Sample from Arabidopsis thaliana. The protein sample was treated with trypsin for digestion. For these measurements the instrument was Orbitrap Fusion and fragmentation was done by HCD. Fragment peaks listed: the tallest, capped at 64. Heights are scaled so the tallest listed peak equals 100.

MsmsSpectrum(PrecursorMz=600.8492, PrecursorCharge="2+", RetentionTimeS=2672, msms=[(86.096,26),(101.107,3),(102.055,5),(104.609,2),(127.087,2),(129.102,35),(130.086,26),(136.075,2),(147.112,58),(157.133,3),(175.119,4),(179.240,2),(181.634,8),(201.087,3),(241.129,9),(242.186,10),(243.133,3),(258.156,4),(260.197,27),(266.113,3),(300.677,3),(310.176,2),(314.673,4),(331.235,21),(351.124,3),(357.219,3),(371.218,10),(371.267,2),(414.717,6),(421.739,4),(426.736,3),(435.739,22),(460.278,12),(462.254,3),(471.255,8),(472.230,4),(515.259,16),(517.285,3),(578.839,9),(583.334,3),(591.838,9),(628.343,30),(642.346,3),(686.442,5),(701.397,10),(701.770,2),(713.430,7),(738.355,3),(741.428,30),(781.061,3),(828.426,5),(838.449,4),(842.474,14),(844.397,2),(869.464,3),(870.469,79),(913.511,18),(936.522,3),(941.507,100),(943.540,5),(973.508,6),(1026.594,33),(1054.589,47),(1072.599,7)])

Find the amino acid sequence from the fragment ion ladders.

At charge 2+, a precursor m/z of 600.8492 gives a neutral mass of 1199.684 Da.

y ladder (C-terminus first), start = water + proton (19.018):
y1 147.112: +128.094 = K
y2 260.197: +113.085 = L/I
y3 331.235: +71.038 = A
y4 460.278: +129.043 = E
y6 686.442: +226.164 = a gap consistent with L/I + L/I
y8 943.540: +257.098 = perhaps A + W, or E + Q (order unknown)
Difference between MH+ and the last y ion: 257.15 = perhaps E + K, or R + T (order unknown)

b ladder (N-terminus first), start = proton (1.007):
b2 258.156: +257.149 = perhaps E + K, or R + T (order unknown)
b4 515.259: +257.103 = perhaps A + W, or E + Q (order unknown)
b5 628.343: +113.084 = L/I
b6 741.428: +113.085 = L/I
b7 870.469: +129.041 = E
b8 941.507: +71.038 = A
b9 1054.589: +113.082 = L/I
From the last b ion to the whole peptide (MH+ - H2O): 128.09 = K

These steps get as far as [257.149][257.103]LLEALK, leaving the gaps open. Read L as L or I.

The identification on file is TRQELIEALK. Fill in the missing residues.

The gap of 257.149 is TR, calculated 257.149.
The gap of 257.103 is QE, calculated 257.101.
The whole peptide comes to 1199.687 Da, against 1199.684 measured.

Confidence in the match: 99%
Peak labels: 86.096 immonium L/I, 101.107 immonium K, 102.055 immonium E, 129.102 y1-18, 130.086 y1-17, 147.112 y1, 201.087 int(EA), 241.129 b2-17, 242.186 y2-18, 243.133 int(EL), 258.156 b2, 260.197 y2, 314.673 b5^2+, 331.235 y3, 371.218 b6^2+, 426.736 b7-18^2+, 435.739 b7^2+, 460.278 y4, 462.254 b8-18^2+, 471.255 b8^2+, 515.259 b4, 628.343 b5, 686.442 y6, 713.430 a6, 741.428 b6, 842.474 a7, 870.469 b7, 913.511 a8, 941.507 b8, 943.540 y8, 1026.594 a9, 1054.589 b9